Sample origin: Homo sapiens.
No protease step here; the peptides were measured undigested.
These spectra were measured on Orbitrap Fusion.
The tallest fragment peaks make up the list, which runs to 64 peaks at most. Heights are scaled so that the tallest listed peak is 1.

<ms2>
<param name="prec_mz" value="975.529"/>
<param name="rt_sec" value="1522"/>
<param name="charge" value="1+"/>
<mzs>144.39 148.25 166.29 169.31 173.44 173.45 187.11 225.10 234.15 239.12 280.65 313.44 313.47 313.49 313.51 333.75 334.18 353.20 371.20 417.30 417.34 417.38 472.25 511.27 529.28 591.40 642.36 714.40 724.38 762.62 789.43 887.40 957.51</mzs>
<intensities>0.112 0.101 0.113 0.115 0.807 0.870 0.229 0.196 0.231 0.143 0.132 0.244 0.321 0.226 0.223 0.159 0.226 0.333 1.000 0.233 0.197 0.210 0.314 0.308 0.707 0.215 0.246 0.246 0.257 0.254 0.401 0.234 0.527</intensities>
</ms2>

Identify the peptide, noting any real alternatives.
{"SVFLGTHSK": 0.99}

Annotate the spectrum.
234.15: y2, 371.20: y3, 472.25: y4, 529.28: y5, 642.36: y6, 789.43: y7, 187.11: b2, 334.18: b3, 353.20: y3-H2O, 511.27: y5-H2O, 724.38: b7-H2O, 957.51: parent-H2O, 225.10: int. HS, 239.12: int. TH

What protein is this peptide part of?
Tubulin polyglutamylase TTLL5 (TTLL5, Q6EMB2), residues 815 to 823.

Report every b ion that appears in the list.
b2 and b3.

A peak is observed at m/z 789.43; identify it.
You are looking at y7 at m/z 789.43, which corresponds to the last 7 residues (FLGTHSK), charge 1+.

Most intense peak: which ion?
For m/z 371.20, the assignment is y3: the last 3 residues (HSK), charge 1+.